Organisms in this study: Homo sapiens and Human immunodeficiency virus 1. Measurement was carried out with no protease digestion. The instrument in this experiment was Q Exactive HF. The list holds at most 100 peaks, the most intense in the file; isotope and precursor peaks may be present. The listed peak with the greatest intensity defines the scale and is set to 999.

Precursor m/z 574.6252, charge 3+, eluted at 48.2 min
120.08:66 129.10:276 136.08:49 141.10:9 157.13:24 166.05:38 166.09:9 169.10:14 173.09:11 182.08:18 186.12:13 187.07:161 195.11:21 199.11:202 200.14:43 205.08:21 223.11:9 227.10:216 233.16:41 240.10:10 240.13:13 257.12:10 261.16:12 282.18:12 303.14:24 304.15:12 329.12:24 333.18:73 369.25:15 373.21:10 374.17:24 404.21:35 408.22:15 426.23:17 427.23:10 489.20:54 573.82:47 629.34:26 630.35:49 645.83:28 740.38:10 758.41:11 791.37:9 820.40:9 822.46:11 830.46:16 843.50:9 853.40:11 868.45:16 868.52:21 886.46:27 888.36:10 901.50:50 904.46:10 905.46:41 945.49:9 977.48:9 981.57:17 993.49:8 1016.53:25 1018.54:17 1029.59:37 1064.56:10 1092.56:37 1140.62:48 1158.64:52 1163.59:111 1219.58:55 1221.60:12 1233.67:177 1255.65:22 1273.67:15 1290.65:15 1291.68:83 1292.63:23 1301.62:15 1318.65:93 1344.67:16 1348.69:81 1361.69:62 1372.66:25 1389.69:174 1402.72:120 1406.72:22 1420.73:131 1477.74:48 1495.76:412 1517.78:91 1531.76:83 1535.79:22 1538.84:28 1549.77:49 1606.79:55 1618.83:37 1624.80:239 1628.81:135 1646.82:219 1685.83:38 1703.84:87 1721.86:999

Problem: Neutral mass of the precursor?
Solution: 1720.854 Da, from (m/z − 1.00728) × 3.

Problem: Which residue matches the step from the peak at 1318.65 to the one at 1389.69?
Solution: The gap equals 71.04 and corresponds to alanine (A), which has a residue mass of 71.04.

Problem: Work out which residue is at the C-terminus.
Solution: Glycine [G].

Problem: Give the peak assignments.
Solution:
| m/z | ion |
|---|---|
| 205.08 | y2 |
| 333.18 | y3 |
| 404.21 | y4 |
| 1233.67 | y11 |
| 1348.69 | y12 |
| 1495.76 | y13 |
| 1624.80 | y14 |
| 227.10 | b2 |
| 374.17 | b3 |
| 489.20 | b4 |
| 977.48 | b8 |
| 1219.58 | b10 |
| 1318.65 | b11 |
| 1389.69 | b12 |
| 1517.78 | b13 |
| 1646.82 | b14 |
| 187.07 | y2-H2O |
| 1158.64 | y10-H2O |
| 1477.74 | y13-H2O |
| 1606.79 | y14-H2O |
| 1301.62 | b11-NH3 |
| 1372.66 | b12-NH3 |
| 1628.81 | b14-H2O |
| 199.11 | a2 |
| 1290.65 | a11 |
| 1361.69 | a12 |
| 1618.83 | a14 |
| 1721.86 | precursor |
| 186.12 | GK internal |
| 200.14 | AK internal |
| 120.08 | imm. F |

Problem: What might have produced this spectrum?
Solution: PEFDGKRFQNVAKEG (almost certain)

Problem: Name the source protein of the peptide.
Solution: Putative endoplasmin-like protein (HSP90B2P, Q58FF3, Homo sapiens), residues 220 to 234 (other genes whose proteins hold it: 1).

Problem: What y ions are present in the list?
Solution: y2, y3, y4, y11, y12, y13 and y14.